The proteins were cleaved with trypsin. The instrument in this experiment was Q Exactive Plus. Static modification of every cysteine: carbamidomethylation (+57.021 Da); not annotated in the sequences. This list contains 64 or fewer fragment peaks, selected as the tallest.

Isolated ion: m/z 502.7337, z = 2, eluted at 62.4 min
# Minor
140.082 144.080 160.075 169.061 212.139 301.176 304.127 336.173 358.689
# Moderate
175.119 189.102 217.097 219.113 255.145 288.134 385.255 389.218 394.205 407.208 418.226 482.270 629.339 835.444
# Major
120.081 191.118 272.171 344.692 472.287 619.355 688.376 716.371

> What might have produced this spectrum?
1) AFS[Phospho]FSLPR: very high

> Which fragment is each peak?
immonium F = 120.081 | y1 = 175.119 | a2 = 191.118 | b2 = 219.113 | y2-NH3 = 255.145 | y2 = 272.171 | b3-H3PO4 = 288.134 | y5-H2O^2 = 301.176 | y6-H3PO4^2 = 344.692 | y3 = 385.255 | y7-H3PO4^2 = 418.226 | y4 = 472.287 | y5 = 619.355 | y6-H3PO4 = 688.376 | y7-H3PO4 = 835.444

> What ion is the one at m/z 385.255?
It is y3 at m/z 385.255: the last 3 residues (LPR), charge 1+.

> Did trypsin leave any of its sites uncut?
Count: 0.

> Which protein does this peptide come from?
RAS guanyl-releasing protein 2 (RASGRP2, Q7LDG7), residues 574 to 581.